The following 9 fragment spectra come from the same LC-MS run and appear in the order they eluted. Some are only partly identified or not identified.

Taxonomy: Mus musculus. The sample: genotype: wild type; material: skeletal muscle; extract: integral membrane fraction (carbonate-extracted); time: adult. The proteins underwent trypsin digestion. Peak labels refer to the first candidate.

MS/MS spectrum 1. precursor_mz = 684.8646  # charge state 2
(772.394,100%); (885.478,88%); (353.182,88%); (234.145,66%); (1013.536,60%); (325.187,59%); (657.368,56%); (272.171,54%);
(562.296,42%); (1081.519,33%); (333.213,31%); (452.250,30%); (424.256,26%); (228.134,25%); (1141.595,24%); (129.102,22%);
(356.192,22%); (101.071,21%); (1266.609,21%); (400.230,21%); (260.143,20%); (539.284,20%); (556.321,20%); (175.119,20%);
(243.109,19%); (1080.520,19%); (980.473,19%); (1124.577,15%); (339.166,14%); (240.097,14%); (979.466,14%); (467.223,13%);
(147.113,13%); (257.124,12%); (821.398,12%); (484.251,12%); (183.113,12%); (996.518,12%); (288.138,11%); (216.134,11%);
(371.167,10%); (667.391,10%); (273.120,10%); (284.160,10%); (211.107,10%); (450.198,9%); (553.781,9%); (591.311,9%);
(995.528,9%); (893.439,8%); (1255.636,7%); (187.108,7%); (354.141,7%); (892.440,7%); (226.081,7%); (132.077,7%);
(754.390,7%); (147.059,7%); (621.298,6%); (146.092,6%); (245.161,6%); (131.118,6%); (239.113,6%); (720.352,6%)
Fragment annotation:
y(6) 772.394
y(7) 885.478
y(8) 1013.536
y(5) 657.368
y(2) 272.171
y(9)-H2O++ 562.296
b(2) 228.134
y(9) 1141.595
b(3) 356.192
imm Q 101.071
y(3) 400.230
y(4) 556.321
y(1) 175.119
internal NQ 243.109
y(9)-NH3 1124.577
b(3)-NH3 339.166
b(4)-NH3 467.223
internal QQ 257.124
b(4) 484.251
y(8)-NH3 996.518
internal NQQ 371.167
b(2)-NH3 211.107
y(8)-H2O 995.528
y(10) 1255.636
y(6)-H2O 754.390
Plausible peptides: {"INQQLDTK[Formyl]QPR": "90%"}
Stretches of unproven order: none

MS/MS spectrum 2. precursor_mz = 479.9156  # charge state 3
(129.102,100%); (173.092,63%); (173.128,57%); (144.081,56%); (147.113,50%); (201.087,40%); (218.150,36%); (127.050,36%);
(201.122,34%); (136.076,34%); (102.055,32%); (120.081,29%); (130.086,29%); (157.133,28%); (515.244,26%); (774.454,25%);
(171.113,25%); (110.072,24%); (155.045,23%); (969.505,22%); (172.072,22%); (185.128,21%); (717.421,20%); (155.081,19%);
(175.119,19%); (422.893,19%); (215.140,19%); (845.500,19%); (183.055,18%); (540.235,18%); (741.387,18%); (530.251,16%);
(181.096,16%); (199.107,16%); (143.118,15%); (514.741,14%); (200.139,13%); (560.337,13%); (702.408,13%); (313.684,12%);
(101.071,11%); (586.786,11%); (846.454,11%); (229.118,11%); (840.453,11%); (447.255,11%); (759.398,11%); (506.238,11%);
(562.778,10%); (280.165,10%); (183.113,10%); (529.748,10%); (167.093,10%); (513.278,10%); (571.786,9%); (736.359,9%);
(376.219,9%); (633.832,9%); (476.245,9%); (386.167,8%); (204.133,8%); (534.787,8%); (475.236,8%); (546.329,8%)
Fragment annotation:
y(1)-H2O 129.102
y(1) 147.113
y(2) 218.150
y(2)-NH3 201.122
imm E 102.055
y(1)-NH3 130.086
imm H 110.072
b(2)-NH3 155.045
y(8) 969.505
b(2) 172.072
y(11)+++ 422.893
y(6) 741.387
y(2)-H2O 200.139
y(5)++ 313.684
y(7) 840.453
y(4) 513.278
y(11)++ 633.832
y(8)-H2O++ 476.245
y(9)++ 534.787
Plausible peptides: {"GNPTVEVDLH[Carbamidomethyl]TAK": "50%"}

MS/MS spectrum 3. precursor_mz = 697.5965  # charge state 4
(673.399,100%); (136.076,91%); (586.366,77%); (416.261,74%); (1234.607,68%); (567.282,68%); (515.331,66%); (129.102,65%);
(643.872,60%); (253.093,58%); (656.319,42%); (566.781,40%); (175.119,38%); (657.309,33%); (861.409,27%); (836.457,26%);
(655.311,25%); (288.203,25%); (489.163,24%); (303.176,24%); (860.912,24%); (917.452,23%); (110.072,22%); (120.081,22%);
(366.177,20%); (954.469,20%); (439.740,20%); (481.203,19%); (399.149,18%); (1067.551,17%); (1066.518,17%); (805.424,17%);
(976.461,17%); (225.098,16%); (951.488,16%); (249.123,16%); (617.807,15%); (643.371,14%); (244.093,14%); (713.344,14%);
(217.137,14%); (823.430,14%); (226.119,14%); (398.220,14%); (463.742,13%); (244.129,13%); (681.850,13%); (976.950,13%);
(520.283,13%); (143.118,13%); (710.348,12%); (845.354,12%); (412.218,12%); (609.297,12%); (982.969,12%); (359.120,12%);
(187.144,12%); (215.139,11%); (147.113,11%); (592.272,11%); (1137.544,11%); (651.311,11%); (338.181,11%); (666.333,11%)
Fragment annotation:
y(6) 673.399
imm Y 136.076
y(5) 586.366
y(3) 416.261
y(11) 1234.607
y(4) 515.331
b(2) 253.093
y(1) 175.119
y(15)++ iso1 861.409
y(7) 836.457
y(2) 303.176
y(15)++ 860.912
y(16)++ 917.452
imm H 110.072
b(3) 366.177
b(8) 954.469
b(4) 481.203
internal PADD 399.149
b(9) 1067.551
y(9) 1066.518
b(7)-H2O 805.424
b(17)++ 976.461
a(2) 225.098
y(8) 951.488
y(11)++ 617.807
internal NE 244.093
b(12)++ 713.344
b(7) 823.430
internal DK 244.129
y(12)++ 681.850
b(6) 710.348
b(7)++ 412.218
b(5) 609.297
y(17)++ 982.969
internal NED 359.120
internal TL-CO 187.144
internal TL 215.139
b(5)-NH3 592.272
y(10) 1137.544
b(17)+++ 651.311
a(3) 338.181
Plausible peptides: {"[Formyl]-SHIDKTLMLNEDKPADDYSAVLQR": "80%", "S[Formyl]HIDKTLMLNEDKPADDYSAVLQR": "10%"}
Protein match: Sarcalumenin (Srl, Q7TQ48) | Position in protein: 35-58 | Organism: Mus musculus

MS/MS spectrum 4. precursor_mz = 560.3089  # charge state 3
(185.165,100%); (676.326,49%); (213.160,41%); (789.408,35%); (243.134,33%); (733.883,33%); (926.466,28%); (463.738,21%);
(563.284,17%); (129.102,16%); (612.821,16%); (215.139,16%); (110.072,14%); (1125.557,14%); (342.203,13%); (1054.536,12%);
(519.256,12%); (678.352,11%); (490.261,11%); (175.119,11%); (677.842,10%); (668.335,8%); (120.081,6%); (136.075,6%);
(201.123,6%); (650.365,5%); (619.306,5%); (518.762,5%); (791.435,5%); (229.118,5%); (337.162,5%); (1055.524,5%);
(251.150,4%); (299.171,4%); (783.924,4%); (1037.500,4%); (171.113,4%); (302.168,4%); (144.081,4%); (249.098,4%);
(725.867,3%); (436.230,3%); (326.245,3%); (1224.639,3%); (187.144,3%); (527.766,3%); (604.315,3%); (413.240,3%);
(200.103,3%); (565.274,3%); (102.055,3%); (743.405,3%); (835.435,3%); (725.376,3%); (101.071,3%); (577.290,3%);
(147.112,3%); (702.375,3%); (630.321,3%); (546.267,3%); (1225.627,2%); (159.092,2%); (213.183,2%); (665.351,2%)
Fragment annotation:
a(2) 185.165
y(6) 676.326
b(2) 213.160
y(7) 789.408
internal LE 243.134
y(13)++ 733.883
y(8) 926.466
y(8)++ 463.738
y(10)++ 563.284
y(11)++ 612.821
internal LE-CO 215.139
imm H 110.072
y(10) 1125.557
internal VLE 342.203
y(9) 1054.536
y(9)-NH3++ 519.256
y(4) 490.261
y(1) 175.119
y(12)-H2O++ 668.335
internal TV 201.123
y(5) 619.306
y(9)-H2O++ 518.762
internal EV 229.118
internal AQH 337.162
internal HL 251.150
internal VAQ 299.171
y(9)-NH3 1037.500
internal VA 171.113
internal VAQH 436.230
b(3) 326.245
y(11) 1224.639
y(9)++ 527.766
y(11)-NH3++ 604.315
internal LEVA 413.240
internal AQ 200.103
imm E 102.055
y(13)-NH3++ 725.376
imm Q 101.071
Plausible peptides: {"LVLEVAQHLGES[Formyl]TVR": "55%", "LVLEVAQHLGEST[Formyl]VR": "30%"}
Protein match: ATP synthase F(1) complex catalytic subunit beta, mitochondrial (Atp5f1b, P56480) | Position in protein: 95-109 | Organism: Mus musculus

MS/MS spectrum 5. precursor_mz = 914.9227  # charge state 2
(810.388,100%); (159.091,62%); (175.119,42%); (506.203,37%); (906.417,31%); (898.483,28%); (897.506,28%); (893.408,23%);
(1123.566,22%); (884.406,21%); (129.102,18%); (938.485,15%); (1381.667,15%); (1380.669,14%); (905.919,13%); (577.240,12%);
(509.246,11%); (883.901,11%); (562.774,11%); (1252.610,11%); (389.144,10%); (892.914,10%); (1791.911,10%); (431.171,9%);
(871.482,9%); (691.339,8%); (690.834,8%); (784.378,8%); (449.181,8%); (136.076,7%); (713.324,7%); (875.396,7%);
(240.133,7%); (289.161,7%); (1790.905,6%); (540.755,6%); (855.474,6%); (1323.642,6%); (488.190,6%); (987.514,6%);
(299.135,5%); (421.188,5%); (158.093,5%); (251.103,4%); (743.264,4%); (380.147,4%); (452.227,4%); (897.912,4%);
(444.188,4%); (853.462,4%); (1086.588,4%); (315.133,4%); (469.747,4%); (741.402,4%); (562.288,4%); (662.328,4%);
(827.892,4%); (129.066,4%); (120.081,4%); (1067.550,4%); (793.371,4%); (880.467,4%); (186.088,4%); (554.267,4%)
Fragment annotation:
y(8) 810.388
imm W 159.091
y(1) 175.119
b(4) 506.203
p-NH3++ 906.417
y(11) 1123.566
y(9) 938.485
y(14) iso1 1381.667
y(14) 1380.669
p-H2O++ 905.919
b(5) 577.240
y(5) 509.246
y(12) 1252.610
b(3)-H2O 431.171
y(14)++ iso1 691.339
y(14)++ 690.834
b(3) 449.181
imm Y 136.076
y(3) 289.161
y(13) 1323.642
b(4)-H2O 488.190
a(3) 421.188
y(1)-NH3 158.093
y(4) 452.227
internal WGAE 444.188
y(9)++ 469.747
y(11)++ 562.288
y(13)++ 662.328
internal GA 129.066
imm F 120.081
y(8)-NH3 793.371
internal GQ 186.088
Plausible peptides: {"[Formyl]-FSWGAEGQKPGFGYGGR": "85%", "FS[Formyl]WGAEGQKPGFGYGGR": "5%"}
Stretches of unproven order: F1-W3, G7-Q8, P10-F12

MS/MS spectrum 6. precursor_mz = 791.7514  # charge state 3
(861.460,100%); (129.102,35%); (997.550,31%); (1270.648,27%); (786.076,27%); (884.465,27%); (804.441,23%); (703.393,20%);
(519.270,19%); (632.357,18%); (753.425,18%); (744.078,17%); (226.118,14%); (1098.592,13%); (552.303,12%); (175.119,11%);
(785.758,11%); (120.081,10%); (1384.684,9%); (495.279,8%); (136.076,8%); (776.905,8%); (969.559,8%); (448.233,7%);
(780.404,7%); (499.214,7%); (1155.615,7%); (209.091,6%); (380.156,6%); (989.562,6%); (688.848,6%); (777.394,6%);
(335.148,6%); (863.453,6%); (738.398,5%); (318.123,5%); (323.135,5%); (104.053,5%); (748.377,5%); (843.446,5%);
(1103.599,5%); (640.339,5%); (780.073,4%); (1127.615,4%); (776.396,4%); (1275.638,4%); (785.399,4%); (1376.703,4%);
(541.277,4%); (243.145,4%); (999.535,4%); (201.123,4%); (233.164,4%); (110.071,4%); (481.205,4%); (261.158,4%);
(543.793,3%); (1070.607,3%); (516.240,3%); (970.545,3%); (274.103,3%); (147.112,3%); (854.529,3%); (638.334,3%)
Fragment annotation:
y(8) 861.460
b(9) 997.550
b(12) 1270.648
p-NH3+++ 786.076
b(8) 884.465
y(7) 804.441
y(6) 703.393
y(4) 519.270
y(5) 632.357
b(7) 753.425
y(21)+++ 744.078
b(10) 1098.592
y(10)++ 552.303
y(1) 175.119
p-H2O+++ 785.758
b(13) 1384.684
y(9)++ 495.279
b(15)-NH3++ 776.905
a(9) 969.559
y(3) 448.233
b(11) 1155.615
y(9) 989.562
y(13)++ 688.848
y(2) 335.148
y(2)-NH3 318.123
imm M 104.053
b(14)-NH3++ 748.377
y(8)-H2O 843.446
y(10) 1103.599
b(6) 640.339
b(15)-H2O++ 776.396
y(12) 1275.638
b(15)++ 785.399
y(13) 1376.703
b(5) 541.277
internal NK 243.145
y(10)-NH3++ 543.793
a(10) 1070.607
internal TGD 274.103
y(12)++ 638.334
Plausible peptides: {"[Formyl]-DAGIRVIMITGDNKGTAIAIC[Carbamidomethyl]R": "85%"}
Protein match: Sarcoplasmic/endoplasmic reticulum calcium ATPase 1 (Atp2a1, Q8R429) | Position in protein: 616-637 | Organism: Mus musculus | Stretches of unproven order: A2-R5

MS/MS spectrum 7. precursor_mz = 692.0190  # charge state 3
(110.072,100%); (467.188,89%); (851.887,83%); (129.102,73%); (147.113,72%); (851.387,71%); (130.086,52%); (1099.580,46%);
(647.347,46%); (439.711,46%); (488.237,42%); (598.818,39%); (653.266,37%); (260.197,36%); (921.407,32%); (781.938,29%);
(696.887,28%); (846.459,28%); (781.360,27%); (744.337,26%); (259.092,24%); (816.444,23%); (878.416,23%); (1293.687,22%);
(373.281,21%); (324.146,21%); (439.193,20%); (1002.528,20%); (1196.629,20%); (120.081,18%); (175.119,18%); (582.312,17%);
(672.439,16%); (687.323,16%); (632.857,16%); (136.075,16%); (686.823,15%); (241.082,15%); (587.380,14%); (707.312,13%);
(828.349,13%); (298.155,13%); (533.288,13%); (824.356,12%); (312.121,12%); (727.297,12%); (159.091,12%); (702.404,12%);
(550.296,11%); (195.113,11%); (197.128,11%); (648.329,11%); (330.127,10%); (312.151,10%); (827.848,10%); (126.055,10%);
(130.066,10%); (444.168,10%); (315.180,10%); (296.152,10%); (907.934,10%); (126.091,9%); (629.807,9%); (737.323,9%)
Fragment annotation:
imm H 110.072
b(4) 467.188
b(14)++ iso1 851.887
y(1)-H2O 129.102
y(1) 147.113
b(14)++ 851.387
y(1)-NH3 130.086
y(9) 1099.580
y(11)++ 647.347
b(7)++ 439.711
b(8)++ 488.237
y(10)++ 598.818
b(5) 653.266
y(2) 260.197
b(6) 781.360
b(12)++ 744.337
b(2) 259.092
y(7) 816.444
b(7) 878.416
y(11) 1293.687
y(3) 373.281
internal HW 324.146
a(4) 439.193
y(8) 1002.528
y(10) 1196.629
y(14)+++ 582.312
b(11)++ iso1 687.323
b(11)++ 686.823
b(2)-H2O 241.082
y(5) 587.380
internal PPPWND 707.312
b(3)-H2O 312.121
imm W 159.091
y(6) 702.404
y(9)++ 550.296
internal PP 195.113
b(3) 330.127
internal WK 315.180
internal HW-CO 296.152
b(15)++ 907.934
b(10)++ 629.807
Plausible peptides: {"[Formyl]-ETAHWKPPPWNDVDILK": "85%"}
Protein match: NADH dehydrogenase [ubiquinone] iron-sulfur protein 2, mitochondrial (Ndufs2, Q91WD5) | Position in protein: 57-73 | Organism: Mus musculus | Stretches of unproven order: E1-T2, V13-D14

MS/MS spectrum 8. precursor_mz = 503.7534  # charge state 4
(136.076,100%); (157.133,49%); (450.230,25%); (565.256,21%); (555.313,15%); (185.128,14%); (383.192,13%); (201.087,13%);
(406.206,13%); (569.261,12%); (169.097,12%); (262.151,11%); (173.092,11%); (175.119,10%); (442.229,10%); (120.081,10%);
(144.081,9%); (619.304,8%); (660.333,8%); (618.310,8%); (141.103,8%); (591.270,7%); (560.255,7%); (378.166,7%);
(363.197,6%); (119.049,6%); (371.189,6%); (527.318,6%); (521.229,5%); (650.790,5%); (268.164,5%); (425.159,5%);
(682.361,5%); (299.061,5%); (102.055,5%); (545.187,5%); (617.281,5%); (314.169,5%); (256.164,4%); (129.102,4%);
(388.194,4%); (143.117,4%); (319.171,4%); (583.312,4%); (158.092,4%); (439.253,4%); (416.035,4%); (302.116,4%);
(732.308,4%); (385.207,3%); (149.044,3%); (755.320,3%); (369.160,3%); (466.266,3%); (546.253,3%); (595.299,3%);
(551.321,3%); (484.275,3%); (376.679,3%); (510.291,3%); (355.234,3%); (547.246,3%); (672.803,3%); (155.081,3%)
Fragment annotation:
imm Y 136.076
a(2) 157.133
y(4) 450.230
y(5) 565.256
b(6) 555.313
b(2) 185.128
internal AE 201.087
internal PA 169.097
y(2) 262.151
internal AE-CO 173.092
y(1) 175.119
y(6)-H2O 660.333
internal PA-CO 141.103
y(11)++ 591.270
y(3) 363.197
internal AELG 371.189
a(6) 527.318
internal PAV 268.164
imm E 102.055
internal IAE 314.169
b(3) 256.164
y(1)-NH3 158.092
b(4) 385.207
y(5)-H2O 547.246
y(12)++ 672.803
Plausible peptides: {"AIAELGIYPAVDPLDSTSR + an aluminium ion in place of three protons (+23.958 Da) (site open)": "90%"}
Protein match: ATP synthase F(1) complex catalytic subunit beta, mitochondrial (Atp5f1b, P56480) | Position in protein: 388-406 | Organism: Mus musculus

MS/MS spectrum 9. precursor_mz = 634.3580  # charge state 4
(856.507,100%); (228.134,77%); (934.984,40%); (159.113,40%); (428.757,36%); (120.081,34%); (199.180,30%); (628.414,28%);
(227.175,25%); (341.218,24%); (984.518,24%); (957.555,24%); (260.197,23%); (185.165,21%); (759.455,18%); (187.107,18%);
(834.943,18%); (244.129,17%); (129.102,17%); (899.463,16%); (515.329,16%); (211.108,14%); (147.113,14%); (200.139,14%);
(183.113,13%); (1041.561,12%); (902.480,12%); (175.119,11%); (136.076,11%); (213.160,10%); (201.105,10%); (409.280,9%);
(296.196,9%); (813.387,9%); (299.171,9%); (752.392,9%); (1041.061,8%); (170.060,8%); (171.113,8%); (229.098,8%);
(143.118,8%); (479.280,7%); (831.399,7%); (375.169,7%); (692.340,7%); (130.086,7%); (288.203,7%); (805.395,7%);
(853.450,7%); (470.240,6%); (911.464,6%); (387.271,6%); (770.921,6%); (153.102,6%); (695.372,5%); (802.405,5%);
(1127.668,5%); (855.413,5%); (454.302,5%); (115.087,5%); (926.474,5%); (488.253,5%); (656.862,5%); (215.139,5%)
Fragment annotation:
b(2) 228.134
y(18)++ 934.984
internal II-CO 199.180
internal II 227.175
b(3) 341.218
y(19)++ 984.518
y(2) 260.197
internal IV-CO 185.165
y(16)++ 834.943
internal DK 244.129
y(1)-H2O 129.102
y(17)++ 899.463
b(2)-NH3 211.108
y(1) 147.113
a(2) 200.139
y(20)++ iso1 1041.561
y(8) 902.480
internal IV 213.160
y(20)++ 1041.061
internal VA 171.113
internal VA-CO 143.118
y(6) 692.340
y(1)-NH3 130.086
y(14)++ 770.921
b(4) 454.302
y(18)-NH3++ 926.474
y(12)++ 656.862
internal IT 215.139
Plausible peptides: {"LNIIIVAEGAIDKN[Ammonia-loss]GKPITSEDIK": "70%"}